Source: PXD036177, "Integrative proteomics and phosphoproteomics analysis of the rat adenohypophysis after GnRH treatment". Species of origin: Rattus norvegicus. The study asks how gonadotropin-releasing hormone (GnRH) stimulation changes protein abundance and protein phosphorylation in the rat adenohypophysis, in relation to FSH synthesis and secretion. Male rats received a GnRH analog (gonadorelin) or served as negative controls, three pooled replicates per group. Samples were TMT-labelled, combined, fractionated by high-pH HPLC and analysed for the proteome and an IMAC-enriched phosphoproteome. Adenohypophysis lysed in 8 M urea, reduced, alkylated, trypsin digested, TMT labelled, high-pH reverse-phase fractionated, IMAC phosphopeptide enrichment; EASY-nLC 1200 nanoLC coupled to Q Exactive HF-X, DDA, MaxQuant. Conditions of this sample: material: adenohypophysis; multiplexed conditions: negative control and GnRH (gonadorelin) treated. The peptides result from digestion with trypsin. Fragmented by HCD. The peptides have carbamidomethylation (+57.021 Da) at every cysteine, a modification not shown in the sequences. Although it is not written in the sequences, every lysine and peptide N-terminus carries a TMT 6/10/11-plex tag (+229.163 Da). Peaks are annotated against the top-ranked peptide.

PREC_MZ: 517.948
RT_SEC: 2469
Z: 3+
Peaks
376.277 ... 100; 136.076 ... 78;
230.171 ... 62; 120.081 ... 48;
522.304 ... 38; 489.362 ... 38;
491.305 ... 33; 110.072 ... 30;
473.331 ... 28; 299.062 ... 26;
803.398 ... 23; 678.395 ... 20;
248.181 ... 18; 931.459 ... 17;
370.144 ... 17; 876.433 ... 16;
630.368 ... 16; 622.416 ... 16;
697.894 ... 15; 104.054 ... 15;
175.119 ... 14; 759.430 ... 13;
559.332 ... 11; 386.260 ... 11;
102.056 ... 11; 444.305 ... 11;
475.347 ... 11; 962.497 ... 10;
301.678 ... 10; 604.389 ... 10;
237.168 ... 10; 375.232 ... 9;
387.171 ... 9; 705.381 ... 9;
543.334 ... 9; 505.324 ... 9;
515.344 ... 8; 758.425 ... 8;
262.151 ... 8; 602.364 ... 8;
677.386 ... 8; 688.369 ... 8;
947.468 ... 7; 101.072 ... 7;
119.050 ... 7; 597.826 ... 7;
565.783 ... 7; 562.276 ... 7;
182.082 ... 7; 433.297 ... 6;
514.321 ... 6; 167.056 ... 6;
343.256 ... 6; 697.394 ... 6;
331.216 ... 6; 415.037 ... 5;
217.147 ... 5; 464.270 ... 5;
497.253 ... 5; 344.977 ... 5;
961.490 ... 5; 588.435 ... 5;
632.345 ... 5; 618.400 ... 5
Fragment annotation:
102.056: immonium E
120.081: immonium F
175.119: y1+
230.171: intact tag
262.151: y2+
343.256: b1+
375.232: y3+
497.253: y9++
522.304: y4+
559.332: b3+
678.395: y6+
688.369: b4+
803.398: b5+
931.459: b7+
Peptide call: LSEEDAGVFISR
Match confidence: near certain, 99%
Next best: -
Molecular formula: C65[13C]4H111N16[15N]O23 | Calculated monoisotopic mass: 1550.8143 Da | Bonds covered: 10 of 11 | Neutral mass: 1550.822 Da
Further peaks fit a co-eluting peptide: VVDSMDALDK (3+, m/z 517.62): y1+ 376.277, y2+ 491.305, b3+ 543.334, y3+ 604.389, b4+ 630.368, b6+ 876.433, b7+ 947.468